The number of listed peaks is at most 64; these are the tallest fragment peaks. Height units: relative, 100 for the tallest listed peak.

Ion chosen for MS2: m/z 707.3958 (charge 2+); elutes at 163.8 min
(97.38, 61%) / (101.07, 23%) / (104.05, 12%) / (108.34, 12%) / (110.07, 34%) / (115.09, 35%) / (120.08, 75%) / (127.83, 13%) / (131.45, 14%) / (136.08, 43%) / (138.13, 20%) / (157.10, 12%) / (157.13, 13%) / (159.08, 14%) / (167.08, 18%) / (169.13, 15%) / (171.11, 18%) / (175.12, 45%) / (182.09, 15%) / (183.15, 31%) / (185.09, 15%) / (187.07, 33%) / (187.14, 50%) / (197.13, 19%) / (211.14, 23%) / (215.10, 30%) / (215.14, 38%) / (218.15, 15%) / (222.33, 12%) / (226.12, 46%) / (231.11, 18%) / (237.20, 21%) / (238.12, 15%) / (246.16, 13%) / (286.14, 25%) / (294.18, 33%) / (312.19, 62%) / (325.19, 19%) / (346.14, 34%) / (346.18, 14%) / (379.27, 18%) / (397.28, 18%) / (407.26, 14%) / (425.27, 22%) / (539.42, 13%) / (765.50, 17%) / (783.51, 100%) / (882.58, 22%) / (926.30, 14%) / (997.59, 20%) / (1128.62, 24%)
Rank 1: ADVMDVPTLIIAR
Confidence: confident
Also possible: nothing close
Calculated mass: 1412.7697 Da
Precursor mass error: +5.2 ppm
Intensity explained: 32%
Cleavages seen: 7 of 12
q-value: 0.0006
Termini: one end was not made by the enzyme
Annotated peaks: 783.51 y7, 312.19 int. PTL, 175.12 y1, 346.14 int. DVM, 187.07 b2, 294.18 int. PTL-H2O, 286.14 b3, 882.58 y8, 997.59 y9, 765.50 y7-H2O, 159.08 a2, 246.16 y2, 104.05 immonium M

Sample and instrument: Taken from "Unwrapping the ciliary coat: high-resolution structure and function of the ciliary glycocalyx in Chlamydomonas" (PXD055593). This one is from Chlamydomonas reinhardtii. Sample details: strain: M32; genotype: wild type; material: isolated cilia. Digestion enzyme: trypsin. Spectra from Q Exactive HF, fragmentation method HCD.